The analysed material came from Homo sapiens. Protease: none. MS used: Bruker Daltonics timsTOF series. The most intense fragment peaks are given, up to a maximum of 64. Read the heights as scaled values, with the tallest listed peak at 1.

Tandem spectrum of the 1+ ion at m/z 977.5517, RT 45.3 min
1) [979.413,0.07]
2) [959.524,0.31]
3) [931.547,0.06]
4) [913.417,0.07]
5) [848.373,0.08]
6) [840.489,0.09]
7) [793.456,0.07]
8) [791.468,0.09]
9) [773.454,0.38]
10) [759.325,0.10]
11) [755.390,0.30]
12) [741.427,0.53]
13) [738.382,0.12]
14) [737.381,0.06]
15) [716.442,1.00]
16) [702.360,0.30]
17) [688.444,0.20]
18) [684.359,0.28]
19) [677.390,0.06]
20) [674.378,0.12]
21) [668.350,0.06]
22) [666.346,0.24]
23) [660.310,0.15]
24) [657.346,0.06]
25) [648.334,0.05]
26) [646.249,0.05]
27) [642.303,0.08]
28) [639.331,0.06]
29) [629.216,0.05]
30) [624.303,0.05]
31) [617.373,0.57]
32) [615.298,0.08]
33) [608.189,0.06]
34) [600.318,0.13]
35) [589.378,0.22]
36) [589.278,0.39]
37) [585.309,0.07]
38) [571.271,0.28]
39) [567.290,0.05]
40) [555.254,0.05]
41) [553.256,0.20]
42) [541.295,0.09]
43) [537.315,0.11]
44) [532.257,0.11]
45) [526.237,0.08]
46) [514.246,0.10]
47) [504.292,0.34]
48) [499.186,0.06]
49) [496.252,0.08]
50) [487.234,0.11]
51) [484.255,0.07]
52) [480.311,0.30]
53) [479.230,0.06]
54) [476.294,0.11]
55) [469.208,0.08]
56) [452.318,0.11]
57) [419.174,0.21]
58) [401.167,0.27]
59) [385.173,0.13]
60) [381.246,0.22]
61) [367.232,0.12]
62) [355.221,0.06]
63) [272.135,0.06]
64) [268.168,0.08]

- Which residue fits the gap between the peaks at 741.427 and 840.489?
  Gap: 99.062 | Match: valine (V) | Residue mass: 99.068

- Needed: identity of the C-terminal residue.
  Tryptophan, symbol W.

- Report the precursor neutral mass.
  It is 976.544 Da, since (m/z − 1.00728) × 1 gives that value.

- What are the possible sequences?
  HVGPILVGW (99%)

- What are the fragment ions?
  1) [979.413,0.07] none
2) [959.524,0.31] parent-H2O
3) [931.547,0.06] none
4) [913.417,0.07] none
5) [848.373,0.08] none
6) [840.489,0.09] y8
7) [793.456,0.07] none
8) [791.468,0.09] none
9) [773.454,0.38] b8
10) [759.325,0.10] none
11) [755.390,0.30] none
12) [741.427,0.53] y7
13) [738.382,0.12] none
14) [737.381,0.06] none
15) [716.442,1.00] b7
16) [702.360,0.30] none
17) [688.444,0.20] a7
18) [684.359,0.28] none
19) [677.390,0.06] none
20) [674.378,0.12] none
21) [668.350,0.06] none
22) [666.346,0.24] none
23) [660.310,0.15] none
24) [657.346,0.06] none
25) [648.334,0.05] none
26) [646.249,0.05] none
27) [642.303,0.08] none
28) [639.331,0.06] none
29) [629.216,0.05] none
30) [624.303,0.05] none
31) [617.373,0.57] b6
32) [615.298,0.08] none
33) [608.189,0.06] none
34) [600.318,0.13] none
35) [589.378,0.22] a6
36) [589.278,0.39] none
37) [585.309,0.07] none
38) [571.271,0.28] none
39) [567.290,0.05] none
40) [555.254,0.05] none
41) [553.256,0.20] none
42) [541.295,0.09] none
43) [537.315,0.11] none
44) [532.257,0.11] none
45) [526.237,0.08] none
46) [514.246,0.10] none
47) [504.292,0.34] b5
48) [499.186,0.06] none
49) [496.252,0.08] none
50) [487.234,0.11] none
51) [484.255,0.07] none
52) [480.311,0.30] int. PILVG
53) [479.230,0.06] none
54) [476.294,0.11] a5
55) [469.208,0.08] none
56) [452.318,0.11] none
57) [419.174,0.21] none
58) [401.167,0.27] none
59) [385.173,0.13] none
60) [381.246,0.22] int. GPIL
61) [367.232,0.12] int. VGPI
62) [355.221,0.06] none
63) [272.135,0.06] none
64) [268.168,0.08] int. GPI